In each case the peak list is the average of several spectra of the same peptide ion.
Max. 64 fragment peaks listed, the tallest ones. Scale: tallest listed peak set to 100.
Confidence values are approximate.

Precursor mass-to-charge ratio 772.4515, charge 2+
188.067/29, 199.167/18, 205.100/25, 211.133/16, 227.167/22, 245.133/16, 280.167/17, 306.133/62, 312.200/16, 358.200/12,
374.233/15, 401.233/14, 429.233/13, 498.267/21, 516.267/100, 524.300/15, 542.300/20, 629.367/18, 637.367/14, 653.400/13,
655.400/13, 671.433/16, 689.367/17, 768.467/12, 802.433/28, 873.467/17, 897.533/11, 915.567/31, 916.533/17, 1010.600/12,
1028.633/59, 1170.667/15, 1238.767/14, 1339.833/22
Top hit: IIFPSIMLLPLTW
Certainty: secure, 99%
Formula: C78H122N14O16S
Theoretical neutral mass: 1542.8884 Da
Intensity explained: 73%
Species: Rattus norvegicus
Order not shown by the fragments: P4-I6, P10-L11
Annotation: y1 (205.100) | b2 (227.167) | FP internal (245.133) | y2 (306.133) | b3 (374.233) | y3-H2O (401.233) | y4-H2O (498.267) | y4 (516.267) | PSIML internal (542.300) | y5 (629.367) | b6-H2O (653.400) | b6 (671.433) | b7 (802.433) | y7 (873.467) | b8-H2O (897.533) | b8 (915.567) | b9-H2O (1010.600) | b9 (1028.633) | y10 (1170.667) | b11 (1238.767) | b12 (1339.833)

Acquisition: Sampled organism(s): Rattus norvegicus. Dissociation method: CID.